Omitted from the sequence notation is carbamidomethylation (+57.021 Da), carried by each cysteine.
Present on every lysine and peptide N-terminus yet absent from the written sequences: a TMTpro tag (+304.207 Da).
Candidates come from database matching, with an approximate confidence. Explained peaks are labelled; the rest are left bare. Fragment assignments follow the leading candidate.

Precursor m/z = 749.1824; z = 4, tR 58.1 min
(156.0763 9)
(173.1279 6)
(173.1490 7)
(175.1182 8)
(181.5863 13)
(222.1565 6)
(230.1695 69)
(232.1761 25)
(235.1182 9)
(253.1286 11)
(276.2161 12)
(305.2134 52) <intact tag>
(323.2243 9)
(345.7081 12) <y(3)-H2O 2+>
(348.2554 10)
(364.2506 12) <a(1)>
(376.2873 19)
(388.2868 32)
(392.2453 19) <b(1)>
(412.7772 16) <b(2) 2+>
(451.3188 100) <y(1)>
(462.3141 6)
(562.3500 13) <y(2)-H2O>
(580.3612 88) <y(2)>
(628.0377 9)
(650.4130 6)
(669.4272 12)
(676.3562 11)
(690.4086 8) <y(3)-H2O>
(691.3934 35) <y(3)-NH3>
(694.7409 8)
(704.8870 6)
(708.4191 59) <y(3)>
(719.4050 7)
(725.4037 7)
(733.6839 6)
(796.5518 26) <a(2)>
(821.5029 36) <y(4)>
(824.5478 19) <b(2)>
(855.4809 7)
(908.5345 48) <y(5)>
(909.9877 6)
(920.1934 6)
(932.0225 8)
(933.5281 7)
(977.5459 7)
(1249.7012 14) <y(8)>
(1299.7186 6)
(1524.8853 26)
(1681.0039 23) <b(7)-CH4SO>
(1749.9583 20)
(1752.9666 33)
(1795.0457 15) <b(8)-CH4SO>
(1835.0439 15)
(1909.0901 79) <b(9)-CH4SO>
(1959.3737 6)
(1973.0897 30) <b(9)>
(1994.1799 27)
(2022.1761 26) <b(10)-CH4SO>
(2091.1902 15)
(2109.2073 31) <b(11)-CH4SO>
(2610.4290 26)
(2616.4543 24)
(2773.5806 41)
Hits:
1) SKPM[+15.9949]KEDNNLSLQEK, high
Mods: oxidation on M4 | Molecular formula: C105[13C]28H225N25[15N]8O40S | Monoisotopic mass: 2992.7009 Da | Error: -0.2 ppm | Intensity explained: 56% | Bonds covered: 9 of 14 | Source protein: Ras GTPase-activating-like protein IQGAP1 (Iqgap1, Q9JKF1) | Taxon: Mus musculus

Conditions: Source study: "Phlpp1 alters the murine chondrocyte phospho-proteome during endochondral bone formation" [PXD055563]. Species of origin: Mus musculus. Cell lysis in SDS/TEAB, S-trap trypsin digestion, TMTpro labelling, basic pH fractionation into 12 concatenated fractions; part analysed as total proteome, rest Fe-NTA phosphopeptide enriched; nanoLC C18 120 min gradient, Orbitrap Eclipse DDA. Experimental condition: material: chondrocytes; extract: total protein (unenriched); fraction: 11. The proteins had been digested by trypsin.